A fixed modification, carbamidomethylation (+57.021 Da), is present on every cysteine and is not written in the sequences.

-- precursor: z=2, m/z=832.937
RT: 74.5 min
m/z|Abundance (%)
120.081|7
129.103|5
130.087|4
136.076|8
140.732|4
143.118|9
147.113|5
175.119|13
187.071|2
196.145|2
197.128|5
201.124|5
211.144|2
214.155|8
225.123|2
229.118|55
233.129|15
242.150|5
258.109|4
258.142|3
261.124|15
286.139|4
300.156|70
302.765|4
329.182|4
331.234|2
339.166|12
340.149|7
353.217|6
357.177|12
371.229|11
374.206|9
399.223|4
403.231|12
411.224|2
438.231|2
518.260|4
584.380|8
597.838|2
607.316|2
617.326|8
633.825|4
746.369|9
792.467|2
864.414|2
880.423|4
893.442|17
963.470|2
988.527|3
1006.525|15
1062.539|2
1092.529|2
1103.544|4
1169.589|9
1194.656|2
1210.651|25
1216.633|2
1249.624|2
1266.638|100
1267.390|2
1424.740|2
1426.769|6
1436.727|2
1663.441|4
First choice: IDAVPYLFEVDLDR (prob. 90%)
Modified residues: none; Matched intensity: 69%; Bonds covered: 11 of 13; Protein: Maltase A1 (Mal-A1, P07190); Residues: 220-233; Organism: Drosophila melanogaster; Observed mass: 1663.859 Da; Order not shown by the fragments: I1-D2, L12-D13
Peak assignments:
1266.64	y10
300.16	b3
229.12	b2
893.44	y7
1006.53	y8
261.12	int PY
233.13	int PY-28
175.12	y1
403.23	y3
371.23	a4
746.37	y6
374.21	int PYL
1169.59	y9
617.33	y5
136.08	immonium Y
120.08	immonium F
201.12	a2
197.13	int VP
399.22	b4
286.14	int DAV
633.83	y10^2
518.26	y4
1249.62	y10-17
187.07	int DA
1436.73	y12
Probably co-isolated: QIDVPSFSGSFGILAK/2 at m/z 833.45, with y1 147.11, b2 242.15, y3 331.23, b3 357.18, y8 792.47, y12 1210.65, y14 1424.74

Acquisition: Sample from Drosophila melanogaster. Dissected flight muscle (30 flies per sample) processed with iST kit (trypsin); peptides separated on 25 cm C18 nanoLC column, 100 min gradient; Q Exactive HF, data-dependent top-10 acquisition, label-free. The peptides result from digestion with trypsin. These are HCD spectra acquired on Q Exactive HF.